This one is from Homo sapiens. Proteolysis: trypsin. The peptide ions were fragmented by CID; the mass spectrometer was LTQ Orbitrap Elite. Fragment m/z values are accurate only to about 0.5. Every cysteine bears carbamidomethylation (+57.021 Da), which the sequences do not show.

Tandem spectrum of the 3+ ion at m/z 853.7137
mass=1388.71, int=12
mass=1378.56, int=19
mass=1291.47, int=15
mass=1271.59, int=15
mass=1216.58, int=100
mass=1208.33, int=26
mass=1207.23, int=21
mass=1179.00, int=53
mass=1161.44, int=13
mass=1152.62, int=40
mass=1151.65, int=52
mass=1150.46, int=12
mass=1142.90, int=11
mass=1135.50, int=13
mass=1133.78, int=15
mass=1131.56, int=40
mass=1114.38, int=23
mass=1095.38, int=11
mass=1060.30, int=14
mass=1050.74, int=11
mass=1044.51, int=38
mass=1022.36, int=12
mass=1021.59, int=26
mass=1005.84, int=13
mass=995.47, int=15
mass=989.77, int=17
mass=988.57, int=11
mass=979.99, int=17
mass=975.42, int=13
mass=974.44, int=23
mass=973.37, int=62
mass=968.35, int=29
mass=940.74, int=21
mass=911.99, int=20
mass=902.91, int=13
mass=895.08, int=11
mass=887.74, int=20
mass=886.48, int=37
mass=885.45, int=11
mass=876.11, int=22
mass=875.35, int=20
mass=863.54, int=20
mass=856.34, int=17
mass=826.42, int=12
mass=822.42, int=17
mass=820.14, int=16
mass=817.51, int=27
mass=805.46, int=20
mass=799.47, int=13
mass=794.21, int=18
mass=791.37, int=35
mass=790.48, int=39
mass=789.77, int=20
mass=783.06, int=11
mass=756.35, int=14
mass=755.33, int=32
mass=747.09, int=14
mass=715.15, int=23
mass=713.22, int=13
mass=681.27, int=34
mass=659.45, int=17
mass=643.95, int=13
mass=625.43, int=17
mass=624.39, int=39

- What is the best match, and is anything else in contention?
  KELFYKADGESCSASMMYQEGK
Probability: 99%

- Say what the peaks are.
  y_8 at 973.37; y_20^2 at 1151.65; y_10 at 1131.56; y_5 at 624.39; y_9 at 1044.51; y_7 at 886.48; y_6 at 755.33; y_18^2 at 1021.59; b_12^2 at 715.15; y_8 isotope at 974.44; y_16^2 at 876.11; b_21^2 or y_21-H2O^2 at 1207.23; b_7-NH3 at 863.54; y_12 at 1378.56; b_14^2 at 794.21; y_5 isotope at 625.43; y_11 at 1291.47; y_6 isotope at 756.35; b_16^2 at 902.91; y_14^2 at 783.06

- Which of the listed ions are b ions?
  b12, b14 and b16.

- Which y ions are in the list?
  y5, y6, y7, y8, y9, y10, y11, y12, y14, y16, y18 and y20.

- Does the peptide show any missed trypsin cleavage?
  2: after K1 and K6.